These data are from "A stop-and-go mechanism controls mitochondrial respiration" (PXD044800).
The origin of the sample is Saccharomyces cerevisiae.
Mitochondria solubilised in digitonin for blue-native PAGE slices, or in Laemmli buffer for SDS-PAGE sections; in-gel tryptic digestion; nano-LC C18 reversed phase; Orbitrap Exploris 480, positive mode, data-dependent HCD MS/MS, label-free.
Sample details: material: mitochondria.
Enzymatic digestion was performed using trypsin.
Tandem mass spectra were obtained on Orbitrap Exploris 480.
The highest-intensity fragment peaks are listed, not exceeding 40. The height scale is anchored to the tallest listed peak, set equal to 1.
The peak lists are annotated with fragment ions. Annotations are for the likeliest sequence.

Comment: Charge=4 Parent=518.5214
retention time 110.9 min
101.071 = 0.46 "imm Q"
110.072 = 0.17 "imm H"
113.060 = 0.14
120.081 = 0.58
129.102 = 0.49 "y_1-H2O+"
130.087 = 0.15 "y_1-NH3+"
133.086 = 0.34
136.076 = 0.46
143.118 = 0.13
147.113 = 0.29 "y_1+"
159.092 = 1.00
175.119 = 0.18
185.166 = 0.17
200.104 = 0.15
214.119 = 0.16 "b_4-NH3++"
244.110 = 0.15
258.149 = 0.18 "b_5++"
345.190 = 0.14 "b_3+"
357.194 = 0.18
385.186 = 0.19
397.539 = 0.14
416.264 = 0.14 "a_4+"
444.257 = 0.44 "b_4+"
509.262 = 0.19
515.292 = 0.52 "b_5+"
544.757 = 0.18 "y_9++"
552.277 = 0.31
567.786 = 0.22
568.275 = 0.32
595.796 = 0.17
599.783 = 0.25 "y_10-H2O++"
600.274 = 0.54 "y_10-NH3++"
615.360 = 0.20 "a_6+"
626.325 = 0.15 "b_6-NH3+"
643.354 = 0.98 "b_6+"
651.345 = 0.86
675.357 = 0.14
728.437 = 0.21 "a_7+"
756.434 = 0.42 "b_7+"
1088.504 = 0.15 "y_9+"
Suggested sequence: RSTVAQLVQTLEQHDAM(ox)K, probability 0.90
Formula: C86H147N27O30S; Calculated mass: 2070.0528 Da; Mass error: +1.8 ppm; Matched intensity: 51%; Protein match: ATP synthase subunit alpha, mitochondrial (ATP1, P07251); Residues whose order the peaks leave open: R1-T3, V8-Q9, T10-M17